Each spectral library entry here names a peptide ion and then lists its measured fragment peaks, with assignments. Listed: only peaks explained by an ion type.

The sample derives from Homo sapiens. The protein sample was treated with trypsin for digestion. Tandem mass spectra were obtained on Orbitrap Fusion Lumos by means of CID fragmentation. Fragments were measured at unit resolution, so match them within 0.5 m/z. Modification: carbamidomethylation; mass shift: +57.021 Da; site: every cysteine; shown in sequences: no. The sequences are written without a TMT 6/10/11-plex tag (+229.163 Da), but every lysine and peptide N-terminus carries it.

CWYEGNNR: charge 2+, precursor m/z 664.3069
• 272.1 = 99 [y2-NH3]
• 362.2 = 118 [a1]
• 390.3 = 289 [b1]
• 443.2 = 71 [y4-NH3]
• 460.3 = 661 [y4]
• 548.4 = 111 [a2]
• 576.3 = 285 [b2]
• 589.4 = 129 [y5]
• 655.7 = 875 [parent-H2O++]
• 711.5 = 75 [a3]
• 739.4 = 335 [b3]
• 752.4 = 261 [y6]
• 840.5 = 92 [a4]
• 868.5 = 1000 [b4]
• 925.5 = 101 [b5]
• 938.5 = 460 [y7]
• 1039.5 = 159 [b6]
• 1153.5 = 200 [b7]
ID confidence: 0.99

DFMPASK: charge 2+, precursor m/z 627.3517
• 345.2 = 391 [b1]
• 376.3 = 201 [y1]
• 445.3 = 50 [y2-H2O]
• 463.4 = 307 [y2]
• 474.3 = 27 [b2-H2O]
• 492.3 = 1000 [b2]
• 493.3 = 21 [b2 13C]
• 534.4 = 123 [y3]
• 595.3 = 750 [a3]
• 613.5 = 65 [y4-H2O]
• 618.5 = 266 [parent-H2O++]
• 623.4 = 65 [b3]
• 631.4 = 323 [y4]
• 720.4 = 41 [b4]
• 762.5 = 327 [y5]
• 763.4 = 22 [y5 13C]
• 791.4 = 93 [b5]
• 878.5 = 81 [b6]
• 909.6 = 416 [y6]
ID confidence: 0.99

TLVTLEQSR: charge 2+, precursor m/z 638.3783
• 245.1 = 57 [y2-NH3]
• 303.2 = 90 [a1]
• 331.2 = 291 [b1]
• 372.2 = 70 [y3-H2O]
• 390.3 = 509 [y3]
• 416.4 = 65 [a2]
• 426.3 = 60 [b2-H2O]
• 444.3 = 396 [b2]
• 515.4 = 94 [a3]
• 519.3 = 101 [y4]
• 543.4 = 571 [b3]
• 615.4 = 54 [y5-NH3]
• 626.5 = 105 [b4-H2O]
• 629.5 = 1000 [parent-H2O++]
• 632.4 = 122 [y5]
• 644.5 = 246 [b4]
• 733.4 = 556 [y6]
• 739.6 = 125 [b5-H2O]
• 757.6 = 365 [b5]
• 832.5 = 502 [y7]
• 858.6 = 82 [a6]
• 886.6 = 943 [b6]
• 887.5 = 51 [b6 13C]
• 945.6 = 496 [y8]
• 946.7 = 43 [y8 13C]
• 1014.7 = 295 [b7]
• 1083.7 = 59 [b8-H2O]
• 1101.8 = 186 [b8]
ID confidence: 0.99

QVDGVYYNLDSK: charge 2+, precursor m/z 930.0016
• 330.2 = 38 [a1]
• 358.2 = 167 [b1]
• 376.3 = 57 [y1]
• 429.4 = 57 [a2]
• 457.4 = 97 [b2]
• 463.4 = 521 [y2]
• 572.4 = 686 [b3]
• 578.4 = 63 [y3]
• 629.4 = 87 [b4]
• 691.4 = 44 [y4]
• 700.5 = 75 [a5]
• 728.5 = 163 [b5]
• 805.6 = 132 [y5]
• 874.6 = 49 [b6-NH3]
• 891.5 = 149 [b6]
• 920.9 = 103 [parent-H2O++]
• 968.6 = 133 [y6]
• 1054.7 = 120 [b7]
• 1131.7 = 259 [y7]
• 1132.7 = 35 [y7 13C]
• 1168.7 = 58 [b8]
• 1230.8 = 35 [y8]
• 1264.8 = 108 [b9-NH3]
• 1270.7 = 33 [y9-NH3]
• 1281.9 = 58 [b9]
• 1287.8 = 1000 [y9]
• 1288.7 = 68 [y9 13C]
• 1379.7 = 23 [b10-NH3]
• 1396.8 = 681 [b10]
• 1397.6 = 79 [b10 13C]
• 1402.9 = 192 [y10]
• 1501.8 = 164 [y11]
ID confidence: 0.99